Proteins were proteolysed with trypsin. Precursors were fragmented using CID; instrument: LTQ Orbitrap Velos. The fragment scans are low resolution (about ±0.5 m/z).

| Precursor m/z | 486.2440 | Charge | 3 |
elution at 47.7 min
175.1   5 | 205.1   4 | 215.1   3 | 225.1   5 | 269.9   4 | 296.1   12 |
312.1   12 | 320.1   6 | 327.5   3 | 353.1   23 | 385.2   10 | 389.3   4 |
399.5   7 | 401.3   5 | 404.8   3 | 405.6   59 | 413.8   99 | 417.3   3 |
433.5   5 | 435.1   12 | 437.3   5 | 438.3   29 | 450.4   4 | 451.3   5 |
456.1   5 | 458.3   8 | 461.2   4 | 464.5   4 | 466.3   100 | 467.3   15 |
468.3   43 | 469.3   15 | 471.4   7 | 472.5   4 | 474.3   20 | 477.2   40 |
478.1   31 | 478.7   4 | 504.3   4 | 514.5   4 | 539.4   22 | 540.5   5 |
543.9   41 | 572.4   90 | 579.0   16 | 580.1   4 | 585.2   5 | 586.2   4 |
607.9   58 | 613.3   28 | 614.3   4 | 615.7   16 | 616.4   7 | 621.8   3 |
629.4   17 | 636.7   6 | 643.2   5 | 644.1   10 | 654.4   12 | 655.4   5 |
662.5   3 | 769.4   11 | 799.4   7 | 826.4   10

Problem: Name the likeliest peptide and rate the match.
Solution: ELAGLFGDDAGVHR (prob. 99%)

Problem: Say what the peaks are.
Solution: 175.1 y1+, 296.1 b3-H2O+, 312.1 y2+, 353.1 b4-H2O+, 385.2 y7++, 405.6 y12+++, 413.8 y8++, 466.3 b5-H2O+, 467.3 b5-H2O+ isotope, 468.3 y4+, 469.3 y4+ isotope, 539.4 y5+, 540.5 y5+ isotope, 543.9 y10++, 572.4 y11++, 607.9 y12++, 613.3 b6-H2O+, 614.3 b6-H2O+ isotope, 654.4 y6+, 769.4 y7+, 826.4 y8+